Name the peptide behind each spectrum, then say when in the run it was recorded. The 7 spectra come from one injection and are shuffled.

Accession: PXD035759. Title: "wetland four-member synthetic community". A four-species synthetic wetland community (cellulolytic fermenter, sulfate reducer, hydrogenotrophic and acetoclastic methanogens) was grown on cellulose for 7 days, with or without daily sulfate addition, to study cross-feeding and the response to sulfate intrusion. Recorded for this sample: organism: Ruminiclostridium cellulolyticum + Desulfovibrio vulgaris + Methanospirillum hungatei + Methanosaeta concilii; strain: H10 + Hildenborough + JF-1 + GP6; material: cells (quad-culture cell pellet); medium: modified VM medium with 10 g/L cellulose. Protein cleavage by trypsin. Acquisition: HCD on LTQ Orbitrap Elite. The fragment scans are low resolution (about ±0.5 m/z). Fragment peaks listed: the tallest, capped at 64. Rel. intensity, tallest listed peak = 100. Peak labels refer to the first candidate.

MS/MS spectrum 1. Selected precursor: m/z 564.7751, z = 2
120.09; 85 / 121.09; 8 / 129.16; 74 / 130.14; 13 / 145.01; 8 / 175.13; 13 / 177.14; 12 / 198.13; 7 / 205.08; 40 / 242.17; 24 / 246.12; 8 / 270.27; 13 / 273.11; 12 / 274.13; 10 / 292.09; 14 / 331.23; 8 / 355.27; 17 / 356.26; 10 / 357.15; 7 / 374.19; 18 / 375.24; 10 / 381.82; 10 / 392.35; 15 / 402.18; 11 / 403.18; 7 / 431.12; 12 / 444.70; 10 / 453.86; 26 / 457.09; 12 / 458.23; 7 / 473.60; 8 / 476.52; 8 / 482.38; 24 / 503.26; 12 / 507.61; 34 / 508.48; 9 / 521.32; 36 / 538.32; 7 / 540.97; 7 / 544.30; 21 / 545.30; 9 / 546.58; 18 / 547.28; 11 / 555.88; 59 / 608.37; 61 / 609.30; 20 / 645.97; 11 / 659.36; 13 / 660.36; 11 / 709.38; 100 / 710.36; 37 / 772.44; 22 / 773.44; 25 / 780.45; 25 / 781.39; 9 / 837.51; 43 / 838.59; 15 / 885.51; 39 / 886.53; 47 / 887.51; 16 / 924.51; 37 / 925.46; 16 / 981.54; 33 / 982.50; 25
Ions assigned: y1 +R = 175.13, y2 +A = 246.12, y3 +Q = 374.19, y5 +SF = 608.37, y6 +T = 709.38, y6²⁺ = 355.27, y7 +A = 780.45, y8 +G = 837.51, y9 +S = 924.51, y10 +G = 981.54, b2 +FG = 205.08, b3 +S = 292.09, b4-H2O = 331.23, b5-H2O = 402.18, a2 = 177.14, b6-H2O or y4-H2O = 503.26, y4 or b6 = 521.32, precursor-H2O²⁺ = 555.88, y5+i = 609.30, y6+i = 710.36, y7+i = 781.39, y8+i = 838.59, y9+i = 925.46, y10+i = 982.50
Call: FGSGATSFQAR (confidence 99%)
Eluted at 18.5 min

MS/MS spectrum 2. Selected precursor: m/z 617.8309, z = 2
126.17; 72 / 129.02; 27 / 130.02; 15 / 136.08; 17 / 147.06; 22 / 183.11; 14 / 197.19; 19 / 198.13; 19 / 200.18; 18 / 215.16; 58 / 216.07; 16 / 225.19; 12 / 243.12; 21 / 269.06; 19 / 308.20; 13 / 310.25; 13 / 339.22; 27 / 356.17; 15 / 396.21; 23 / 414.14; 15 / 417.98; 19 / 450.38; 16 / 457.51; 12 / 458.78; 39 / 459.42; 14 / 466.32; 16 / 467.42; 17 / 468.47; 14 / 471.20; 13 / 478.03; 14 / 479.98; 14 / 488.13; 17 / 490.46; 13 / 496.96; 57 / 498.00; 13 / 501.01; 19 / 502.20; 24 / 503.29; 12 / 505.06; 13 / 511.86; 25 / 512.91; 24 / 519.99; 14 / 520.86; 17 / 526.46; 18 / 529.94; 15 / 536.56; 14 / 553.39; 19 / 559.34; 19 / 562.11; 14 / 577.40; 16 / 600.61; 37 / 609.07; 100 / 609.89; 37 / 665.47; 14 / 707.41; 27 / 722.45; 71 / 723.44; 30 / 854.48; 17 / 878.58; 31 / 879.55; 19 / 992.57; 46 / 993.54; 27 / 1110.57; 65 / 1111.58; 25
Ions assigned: y1 +K = 147.06, y4 +RAQ = 502.20, y5 +Y = 665.47, y6 +G = 722.45, y8 +GV = 878.58, y9 +N = 992.57, y9²⁺ = 496.96, b2 +EI = 243.12, b4 +NG = 414.14, y1-H2O = 129.02, b2-H2O = 225.19, b3-H2O = 339.22, b4-H2O = 396.21, a2 = 215.16, y10²⁺ or b6-NH3 = 553.39, precursor-H2O²⁺ = 609.07, immonium Y = 136.08, y6+i = 723.44, y8+i = 879.55, y9+i = 993.54
Call: EINGVGYRAQK (confidence 99%)
Eluted at 22.5 min

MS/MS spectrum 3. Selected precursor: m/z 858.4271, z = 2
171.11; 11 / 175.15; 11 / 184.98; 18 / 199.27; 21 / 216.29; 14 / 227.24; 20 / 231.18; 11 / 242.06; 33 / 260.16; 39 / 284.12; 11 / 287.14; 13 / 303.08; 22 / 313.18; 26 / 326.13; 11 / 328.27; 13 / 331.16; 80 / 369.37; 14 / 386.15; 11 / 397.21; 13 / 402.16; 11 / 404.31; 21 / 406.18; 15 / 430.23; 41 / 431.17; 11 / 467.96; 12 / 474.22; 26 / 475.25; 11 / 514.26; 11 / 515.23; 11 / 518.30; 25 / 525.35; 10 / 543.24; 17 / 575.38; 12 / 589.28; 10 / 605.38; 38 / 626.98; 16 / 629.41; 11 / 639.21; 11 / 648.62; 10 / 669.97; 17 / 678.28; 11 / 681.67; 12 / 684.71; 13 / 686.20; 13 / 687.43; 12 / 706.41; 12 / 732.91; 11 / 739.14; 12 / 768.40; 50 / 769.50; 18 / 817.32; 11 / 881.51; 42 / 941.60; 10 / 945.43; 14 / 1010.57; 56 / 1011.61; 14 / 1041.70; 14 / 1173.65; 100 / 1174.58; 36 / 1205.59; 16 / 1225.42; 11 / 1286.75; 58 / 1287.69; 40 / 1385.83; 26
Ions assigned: y4 = 404.31, y5 +N = 518.30, y6 +S = 605.38, y7 +Y = 768.40, y8 +I = 881.51, y9 +E = 1010.57, y10 +Y = 1173.65, y11 +L = 1286.75, y12 +V = 1385.83, b4 = 331.16, b5 +V = 430.23, b6 +L = 543.24, b7 +Y = 706.41, b3-H2O = 242.06, b4-H2O = 313.18, b6-H2O = 525.35, b8-H2O = 817.32, a2 = 175.15, a4 = 303.08, a5 = 402.16, a6 = 515.23, b3 or y2 = 260.16, b5+i = 431.17, y7+i = 769.50, y9+i = 1011.61, y10+i = 1174.58, y11+i = 1287.69
Call: DSGAVLYEIYSNGSLK (confidence 98%)
Eluted at 48.6 min

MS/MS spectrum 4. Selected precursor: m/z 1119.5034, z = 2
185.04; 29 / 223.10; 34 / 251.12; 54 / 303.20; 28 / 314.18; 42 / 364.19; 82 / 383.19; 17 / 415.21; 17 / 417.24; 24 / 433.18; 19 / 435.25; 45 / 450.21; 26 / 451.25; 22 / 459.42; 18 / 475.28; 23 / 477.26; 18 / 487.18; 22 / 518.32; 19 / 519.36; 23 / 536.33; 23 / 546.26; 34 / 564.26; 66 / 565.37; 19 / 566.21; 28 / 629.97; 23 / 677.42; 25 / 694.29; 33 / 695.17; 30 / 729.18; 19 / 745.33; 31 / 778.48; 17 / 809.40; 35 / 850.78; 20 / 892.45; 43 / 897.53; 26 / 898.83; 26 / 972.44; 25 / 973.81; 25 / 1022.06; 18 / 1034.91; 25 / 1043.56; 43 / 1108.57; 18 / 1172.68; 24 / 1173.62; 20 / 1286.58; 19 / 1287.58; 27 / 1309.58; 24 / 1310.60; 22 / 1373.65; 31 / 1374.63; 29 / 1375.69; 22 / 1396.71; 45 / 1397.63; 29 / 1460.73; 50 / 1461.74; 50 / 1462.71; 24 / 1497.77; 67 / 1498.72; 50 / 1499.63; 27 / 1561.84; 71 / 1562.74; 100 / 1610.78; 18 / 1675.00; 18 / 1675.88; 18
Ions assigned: y2 +QR = 303.20, y3 +M[Oxidation] = 450.21, y5 +LM = 694.29, y6 +D = 809.40, y7 +Y = 972.44, y8 +A = 1043.56, y9 +E = 1172.68, y10 +N = 1286.58, y11 +S = 1373.65, y12 +S = 1460.73, y13 +T = 1561.84, b2 +SY = 251.12, b3 +L = 364.19, b4 +A = 435.25, b5 +E = 564.26, b6 +I = 677.42, b7 +T = 778.48, y3-NH3 = 433.18, b4-H2O = 417.24, b5-H2O = 546.26, a2 = 223.10, a5 = 536.33, b5+i = 565.37, y9+i = 1173.62, y11+i = 1374.63, y12+i = 1461.74
Call: SYLAEITSSNEAYDLMM[Oxidation]QR (confidence 90%) / SYLAEITSSNEAYDLM[Oxidation]MQR (confidence 5%)
Eluted at 50.2 min

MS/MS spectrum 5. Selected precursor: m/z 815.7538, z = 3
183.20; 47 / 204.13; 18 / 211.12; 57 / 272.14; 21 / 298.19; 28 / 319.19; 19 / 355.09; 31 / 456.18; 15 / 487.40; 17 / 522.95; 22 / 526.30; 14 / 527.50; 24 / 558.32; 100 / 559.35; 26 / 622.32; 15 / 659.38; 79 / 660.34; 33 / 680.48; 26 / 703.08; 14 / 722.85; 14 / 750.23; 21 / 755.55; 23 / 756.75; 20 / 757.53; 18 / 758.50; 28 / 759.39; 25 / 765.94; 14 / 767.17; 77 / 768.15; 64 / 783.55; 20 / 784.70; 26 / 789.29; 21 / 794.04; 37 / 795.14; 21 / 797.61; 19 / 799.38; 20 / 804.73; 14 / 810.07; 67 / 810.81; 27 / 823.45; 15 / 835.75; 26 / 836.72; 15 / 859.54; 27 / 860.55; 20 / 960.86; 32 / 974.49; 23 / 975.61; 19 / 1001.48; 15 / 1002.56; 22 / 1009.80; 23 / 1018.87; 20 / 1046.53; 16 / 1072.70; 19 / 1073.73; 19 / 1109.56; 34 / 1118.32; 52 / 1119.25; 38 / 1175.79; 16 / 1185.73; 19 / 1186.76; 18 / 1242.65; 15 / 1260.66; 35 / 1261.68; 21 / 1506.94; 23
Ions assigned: y2 +GK = 204.13, y3 +D = 319.19, y6 +PAA = 558.32, y7 +T = 659.38, y8 +V = 758.50, y9 +T = 859.54, y10 +D = 974.49, y13 +GDN = 1260.66, y15²⁺ +AL = 722.85, y19²⁺ = 960.86, y22²⁺ +SID = 1118.32, y23³⁺ +L = 783.55, b2 +PL = 211.12, b3 +S = 298.19, b5 +ID = 526.30, b7 +TK = 755.55, b9 +FV = 1001.48, b10 +A = 1072.70, b11 +L = 1185.73, b12 +G = 1242.65, b15²⁺ +DND = 794.04, a2 = 183.20, precursor-H2O³⁺ = 810.07, y6+i = 559.35, y7+i = 660.34, b11+i = 1186.76, y13+i = 1261.68
Call: PLSIDTKFVALGDNDTVTPAADGK (confidence 99%)
Eluted at 42.9 min

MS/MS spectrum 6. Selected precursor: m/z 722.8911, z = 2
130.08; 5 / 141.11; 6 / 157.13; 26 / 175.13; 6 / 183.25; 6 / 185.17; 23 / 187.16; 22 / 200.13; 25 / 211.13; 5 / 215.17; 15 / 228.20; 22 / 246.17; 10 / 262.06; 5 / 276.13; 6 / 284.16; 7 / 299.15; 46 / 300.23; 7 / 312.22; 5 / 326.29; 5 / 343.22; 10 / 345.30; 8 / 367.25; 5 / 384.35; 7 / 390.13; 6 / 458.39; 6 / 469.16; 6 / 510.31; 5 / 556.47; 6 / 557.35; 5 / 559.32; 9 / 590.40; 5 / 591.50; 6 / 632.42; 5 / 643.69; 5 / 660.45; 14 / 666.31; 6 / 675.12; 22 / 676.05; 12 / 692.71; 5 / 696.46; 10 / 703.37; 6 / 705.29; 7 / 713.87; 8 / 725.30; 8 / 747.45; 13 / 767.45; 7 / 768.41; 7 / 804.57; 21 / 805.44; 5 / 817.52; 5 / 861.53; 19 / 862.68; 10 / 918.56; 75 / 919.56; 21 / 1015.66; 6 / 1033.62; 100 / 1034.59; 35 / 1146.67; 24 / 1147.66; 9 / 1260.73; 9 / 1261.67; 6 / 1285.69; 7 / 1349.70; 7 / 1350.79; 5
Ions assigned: y1 +R = 175.13, y2 +A = 246.17, y3 +V = 345.30, y4 +L = 458.39, y5 +T = 559.32, y6 +T = 660.45, y7 +S = 747.45, y8 +G = 804.57, y9 +G = 861.53, y10 +G = 918.56, y11 +D = 1033.62, y12 +L = 1146.67, y13 +N = 1260.73, b2 +AL = 185.17, b3 +N = 299.15, y2-H2O = 228.20, y11-H2O = 1015.66, b5-NH3 = 510.31, b9-H2O = 767.45, a4 = 384.35, a6 = 556.47, a2 or y1-H2O = 157.13, precursor-H2O²⁺ = 713.87, y8+i = 805.44, y9+i = 862.68, y10+i = 919.56, y11+i = 1034.59, y12+i = 1147.66, y13+i = 1261.67
Call: ALNLDGGGSTTLVAR (confidence 99%)
Eluted at 30.6 min

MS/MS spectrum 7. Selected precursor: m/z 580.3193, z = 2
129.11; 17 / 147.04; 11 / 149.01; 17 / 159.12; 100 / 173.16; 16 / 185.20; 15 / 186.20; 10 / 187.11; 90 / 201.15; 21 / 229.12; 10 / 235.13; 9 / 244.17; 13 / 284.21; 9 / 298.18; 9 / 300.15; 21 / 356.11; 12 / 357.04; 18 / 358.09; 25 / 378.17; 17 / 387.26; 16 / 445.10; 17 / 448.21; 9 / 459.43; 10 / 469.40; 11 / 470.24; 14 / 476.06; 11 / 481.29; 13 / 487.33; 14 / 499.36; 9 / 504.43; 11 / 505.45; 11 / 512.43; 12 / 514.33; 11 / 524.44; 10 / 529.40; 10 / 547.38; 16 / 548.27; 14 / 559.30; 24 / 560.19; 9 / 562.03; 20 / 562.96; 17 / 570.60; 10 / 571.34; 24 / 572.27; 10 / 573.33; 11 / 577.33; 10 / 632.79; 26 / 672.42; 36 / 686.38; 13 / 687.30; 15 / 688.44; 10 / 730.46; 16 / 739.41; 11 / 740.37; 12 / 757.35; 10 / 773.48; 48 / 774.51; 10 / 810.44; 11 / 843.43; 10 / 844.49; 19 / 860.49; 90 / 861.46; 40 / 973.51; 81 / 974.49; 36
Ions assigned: y1 +K = 147.04, y2 +P = 244.17, y3 +N = 358.09, y5 +NS = 559.30, y6 +I = 672.42, y7 +T = 773.48, y8 +S = 860.49, y9 +L = 973.51, y9²⁺ = 487.33, b2 +SV = 187.11, b3 +L = 300.15, b4 +S = 387.26, y1-H2O = 129.11, y8-NH3 = 843.43, b5-H2O = 470.24, a2 = 159.12, precursor-H2O²⁺ = 571.34, y5+i = 560.19, y7+i = 774.51, y8+i = 861.46, y9+i = 974.49
Call: SVLSTINSNPK (confidence 99%)
Eluted at 20.8 min